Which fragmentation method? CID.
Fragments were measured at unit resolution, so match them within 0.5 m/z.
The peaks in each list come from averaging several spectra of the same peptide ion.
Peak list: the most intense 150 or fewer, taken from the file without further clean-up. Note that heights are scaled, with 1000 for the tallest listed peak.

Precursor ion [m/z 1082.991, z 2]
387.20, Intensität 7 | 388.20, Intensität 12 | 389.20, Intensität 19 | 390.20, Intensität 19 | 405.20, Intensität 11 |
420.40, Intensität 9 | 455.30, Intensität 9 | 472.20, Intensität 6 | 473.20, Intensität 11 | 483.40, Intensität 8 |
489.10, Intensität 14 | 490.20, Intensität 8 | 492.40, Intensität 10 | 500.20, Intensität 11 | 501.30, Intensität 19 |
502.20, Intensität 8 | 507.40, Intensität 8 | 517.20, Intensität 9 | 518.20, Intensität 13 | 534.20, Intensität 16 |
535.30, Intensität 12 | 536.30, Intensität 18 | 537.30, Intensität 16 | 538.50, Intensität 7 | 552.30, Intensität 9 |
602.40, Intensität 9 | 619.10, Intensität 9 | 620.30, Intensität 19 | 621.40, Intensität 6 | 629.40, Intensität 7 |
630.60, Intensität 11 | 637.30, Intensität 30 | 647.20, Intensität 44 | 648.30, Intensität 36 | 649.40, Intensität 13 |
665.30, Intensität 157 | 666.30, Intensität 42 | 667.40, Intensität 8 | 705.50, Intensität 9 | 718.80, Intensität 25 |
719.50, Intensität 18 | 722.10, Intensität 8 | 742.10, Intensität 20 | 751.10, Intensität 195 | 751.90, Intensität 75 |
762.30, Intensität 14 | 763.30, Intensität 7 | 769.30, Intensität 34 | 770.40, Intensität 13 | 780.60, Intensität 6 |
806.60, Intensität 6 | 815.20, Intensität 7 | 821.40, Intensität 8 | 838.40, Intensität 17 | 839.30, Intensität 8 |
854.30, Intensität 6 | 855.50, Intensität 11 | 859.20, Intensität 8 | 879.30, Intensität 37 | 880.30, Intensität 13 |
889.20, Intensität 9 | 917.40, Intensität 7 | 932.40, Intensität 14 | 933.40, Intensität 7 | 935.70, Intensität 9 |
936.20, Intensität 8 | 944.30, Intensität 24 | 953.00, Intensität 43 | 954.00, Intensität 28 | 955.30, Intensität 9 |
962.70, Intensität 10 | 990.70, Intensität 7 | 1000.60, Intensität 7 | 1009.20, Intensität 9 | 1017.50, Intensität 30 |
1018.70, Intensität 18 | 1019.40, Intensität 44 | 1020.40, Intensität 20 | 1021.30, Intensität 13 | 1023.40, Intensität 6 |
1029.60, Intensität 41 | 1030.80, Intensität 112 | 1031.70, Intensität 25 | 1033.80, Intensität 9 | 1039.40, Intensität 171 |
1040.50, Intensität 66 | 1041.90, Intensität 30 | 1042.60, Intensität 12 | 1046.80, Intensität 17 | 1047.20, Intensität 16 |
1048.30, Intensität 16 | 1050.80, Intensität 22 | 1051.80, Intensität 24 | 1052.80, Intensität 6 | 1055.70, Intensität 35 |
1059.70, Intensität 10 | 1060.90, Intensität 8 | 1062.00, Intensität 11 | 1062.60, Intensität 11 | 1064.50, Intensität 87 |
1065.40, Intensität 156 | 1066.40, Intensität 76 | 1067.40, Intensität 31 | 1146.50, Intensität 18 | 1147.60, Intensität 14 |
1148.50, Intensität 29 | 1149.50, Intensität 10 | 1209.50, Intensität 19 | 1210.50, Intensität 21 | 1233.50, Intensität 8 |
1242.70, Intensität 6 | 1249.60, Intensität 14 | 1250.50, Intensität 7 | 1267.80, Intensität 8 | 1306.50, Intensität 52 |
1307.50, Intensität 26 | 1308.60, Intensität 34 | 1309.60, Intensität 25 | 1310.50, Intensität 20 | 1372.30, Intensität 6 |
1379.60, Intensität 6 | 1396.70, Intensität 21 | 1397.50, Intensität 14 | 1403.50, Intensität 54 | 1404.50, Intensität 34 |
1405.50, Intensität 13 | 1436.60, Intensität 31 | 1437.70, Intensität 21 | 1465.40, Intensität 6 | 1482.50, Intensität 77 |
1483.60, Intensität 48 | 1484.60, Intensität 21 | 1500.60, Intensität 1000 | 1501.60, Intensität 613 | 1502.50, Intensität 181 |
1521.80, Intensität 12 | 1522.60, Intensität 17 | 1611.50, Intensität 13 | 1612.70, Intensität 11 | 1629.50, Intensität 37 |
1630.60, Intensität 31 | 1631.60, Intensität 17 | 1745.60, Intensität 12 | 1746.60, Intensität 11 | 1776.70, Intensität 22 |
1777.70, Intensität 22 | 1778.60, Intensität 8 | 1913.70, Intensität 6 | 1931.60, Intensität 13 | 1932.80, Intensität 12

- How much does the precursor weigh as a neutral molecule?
  2163.967 Da, obtained as 2 × (m/z − 1.00728).

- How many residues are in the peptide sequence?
  The peptide has 19 residues.

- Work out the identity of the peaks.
  769.30	y7
1019.40	y9
1148.50	y10
1306.50	y12
1403.50	y13
1500.60	y14
751.10	y14++
1629.50	y15
1776.70	y16
953.00	y17++
665.30	b5
1017.50	b9
1396.70	b12
1482.50	y14-H2O
647.20	b5-H2O
637.30	a5
666.30	b5 13C
770.40	y7 13C
1020.40	y9 13C
1149.50	y10 13C
1307.50	y12 13C
1397.50	b12 13C
1404.50	y13 13C
1501.60	y14 13C
1777.70	y16 13C

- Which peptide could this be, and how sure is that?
  LFQFEPPGTESYSM[Oxidation]DSVSK (almost certain, 99%)

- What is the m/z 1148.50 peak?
  Peak m/z 1148.50 -> y10: the last 10 residues (ESYSMDSVSK), charge 1+.